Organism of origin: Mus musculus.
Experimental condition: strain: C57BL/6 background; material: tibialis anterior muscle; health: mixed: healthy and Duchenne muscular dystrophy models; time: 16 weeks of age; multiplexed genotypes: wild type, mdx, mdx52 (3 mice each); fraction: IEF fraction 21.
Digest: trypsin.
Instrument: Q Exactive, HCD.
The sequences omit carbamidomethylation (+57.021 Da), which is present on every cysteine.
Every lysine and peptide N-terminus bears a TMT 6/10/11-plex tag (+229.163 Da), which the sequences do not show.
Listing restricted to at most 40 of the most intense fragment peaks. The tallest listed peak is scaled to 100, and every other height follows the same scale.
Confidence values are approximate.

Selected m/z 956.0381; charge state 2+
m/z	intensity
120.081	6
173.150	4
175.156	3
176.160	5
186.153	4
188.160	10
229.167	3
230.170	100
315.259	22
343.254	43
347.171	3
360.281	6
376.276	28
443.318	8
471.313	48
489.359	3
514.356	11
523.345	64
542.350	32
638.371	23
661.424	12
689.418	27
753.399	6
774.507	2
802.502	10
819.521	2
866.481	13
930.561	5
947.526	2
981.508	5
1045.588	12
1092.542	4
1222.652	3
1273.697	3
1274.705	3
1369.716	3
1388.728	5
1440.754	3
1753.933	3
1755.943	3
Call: LQAFLQDLDDFK
Probability: 0.99
Alternatives: none close
Elemental formula: C83[13C]8H141N17[15N]2O25 | Monoisotopic mass: 1910.0555 Da | Precursor error: +3.2 ppm | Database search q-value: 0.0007 | Source protein: Spectrin beta chain, erythrocytic (Sptb, P15508) | Protein positions: 1055-1066 | Stretches of unproven order: none
Peak labels:
120.081	6	Imm-F
173.150	4	none
175.156	3	none
176.160	5	none
186.153	4	none
188.160	10	none
229.167	3	none
230.170	100	cleaved tag
315.259	22	a1
343.254	43	b1
347.171	3	int. QAF
360.281	6	none
376.276	28	y1
443.318	8	a2
471.313	48	b2
489.359	3	none
514.356	11	a3
523.345	64	y2
542.350	32	b3
638.371	23	y3
661.424	12	a4
689.418	27	b4
753.399	6	y4
774.507	2	a5
802.502	10	b5
819.521	2	none
866.481	13	y5
930.561	5	b6
947.526	2	precursor-NH3(2+)
981.508	5	y6
1045.588	12	b7
1092.542	4	y7-NH3
1222.652	3	y8
1273.697	3	b9
1274.705	3	b9 iso1
1369.716	3	y9
1388.728	5	b10
1440.754	3	y10
1753.933	3	none
1755.943	3	none